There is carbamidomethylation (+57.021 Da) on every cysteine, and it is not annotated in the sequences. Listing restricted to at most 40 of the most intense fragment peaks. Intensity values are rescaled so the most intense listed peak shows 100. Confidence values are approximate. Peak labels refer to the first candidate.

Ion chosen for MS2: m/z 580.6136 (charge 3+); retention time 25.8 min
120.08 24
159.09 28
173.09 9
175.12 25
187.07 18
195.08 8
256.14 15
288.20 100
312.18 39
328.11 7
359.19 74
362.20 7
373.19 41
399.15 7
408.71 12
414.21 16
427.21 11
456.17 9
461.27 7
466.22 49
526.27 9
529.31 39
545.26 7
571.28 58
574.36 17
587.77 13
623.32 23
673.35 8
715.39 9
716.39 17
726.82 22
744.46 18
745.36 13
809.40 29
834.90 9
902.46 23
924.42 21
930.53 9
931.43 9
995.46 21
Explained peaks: 175.12 (y1 +R); 288.20 (y2 +I); 623.32 (y5 +GYD); 809.40 (y6 +W); 924.42 (y7 +D); 995.46 (y8 +A); 834.90 (y14++); 414.21 (b4); 256.14 (b5++ +P); 373.19 (b7++ +PH); 408.71 (b8++ +A); 466.22 (b9++ +D); 587.77 (b11++ +WG); 726.82 (b13++ +YD); 187.07 (GE internal); 159.09 (immonium W)
Ranked matches: {"AGERPPHADWGYDIR": 0.99}
Modifications: none; Molecular formula: C77H110N24O23; Calculated mass: 1738.8176 Da; Mass error: +0.8 ppm; Matched intensity: 50%; Backbone bonds with an ion: 10 of 14; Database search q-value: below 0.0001; Protein: Oxidoreductase (GPY51_03850, A0A6L9JGR5); Residues: 261-275; Protein's organism: Photorhabdus laumondii; Observed mass: 1738.819 Da; Residues whose order the peaks leave open: G2-R4, P6-H7, Y12-D13
Further peaks fit a co-eluting peptide: ETDAGIIVSGAK/2 at m/z 580.81, with 362.20 (y4); 461.27 (y5); 574.36 (y6); 744.46 (y8); 930.53 (y10)

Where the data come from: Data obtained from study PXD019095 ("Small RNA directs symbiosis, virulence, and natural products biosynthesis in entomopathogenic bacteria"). Source organism: Photorhabdus laumondii. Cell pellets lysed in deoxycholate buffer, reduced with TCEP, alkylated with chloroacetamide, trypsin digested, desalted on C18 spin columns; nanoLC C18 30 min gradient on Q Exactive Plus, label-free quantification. The peptides result from digestion with trypsin.